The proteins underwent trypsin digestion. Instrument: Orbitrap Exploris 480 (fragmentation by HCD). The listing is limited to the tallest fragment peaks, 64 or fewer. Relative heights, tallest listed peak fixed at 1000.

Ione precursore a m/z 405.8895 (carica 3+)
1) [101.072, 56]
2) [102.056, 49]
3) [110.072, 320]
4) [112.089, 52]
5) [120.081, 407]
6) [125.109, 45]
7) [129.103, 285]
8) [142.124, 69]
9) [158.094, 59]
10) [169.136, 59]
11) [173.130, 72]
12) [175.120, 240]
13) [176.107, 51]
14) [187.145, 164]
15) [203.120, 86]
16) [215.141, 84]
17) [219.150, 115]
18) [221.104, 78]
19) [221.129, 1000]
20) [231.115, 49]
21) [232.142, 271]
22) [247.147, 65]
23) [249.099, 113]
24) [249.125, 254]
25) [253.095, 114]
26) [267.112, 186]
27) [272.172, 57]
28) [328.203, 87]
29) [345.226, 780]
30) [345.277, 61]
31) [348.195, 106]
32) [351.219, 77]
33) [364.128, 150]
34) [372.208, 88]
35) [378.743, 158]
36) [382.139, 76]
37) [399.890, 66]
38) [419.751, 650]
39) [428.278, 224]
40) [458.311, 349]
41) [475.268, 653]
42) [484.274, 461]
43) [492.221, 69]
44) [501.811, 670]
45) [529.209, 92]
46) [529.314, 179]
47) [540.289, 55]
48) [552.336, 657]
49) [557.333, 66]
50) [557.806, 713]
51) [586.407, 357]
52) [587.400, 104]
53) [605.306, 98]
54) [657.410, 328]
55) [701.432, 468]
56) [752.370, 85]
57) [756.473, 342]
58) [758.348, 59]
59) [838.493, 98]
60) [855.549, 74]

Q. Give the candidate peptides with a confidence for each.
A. TFEHDKILGR [99%]

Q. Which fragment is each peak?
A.
175.120: y1
232.142: y2
345.226: y3
458.311: y4
586.407: y5
701.432: y6
351.219: y6(2+)
838.493: y7
419.751: y7(2+)
484.274: y8(2+)
557.806: y9(2+)
372.208: y9(3+)
249.125: b2
758.348: b6
158.094: y1-NH3
328.203: y3-NH3
475.268: y8-H2O(2+)
231.115: b2-H2O
221.129: a2
399.890: parent-H2O(3+)
249.099: int. EH-H2O
253.095: int. HD
267.112: int. EH
364.128: int. EHD-H2O
382.139: int. EHD
529.209: int. FEHD
102.056: E immonium
110.072: H immonium
112.089: R-NH3 immonium
120.081: F immonium
Probable second peptide in the scan: LTFVVKEKPR/3 at m/z 406.25, with b2 215.141, y2 272.172, y4 529.314, y5 657.410, y6 756.473, y7 855.549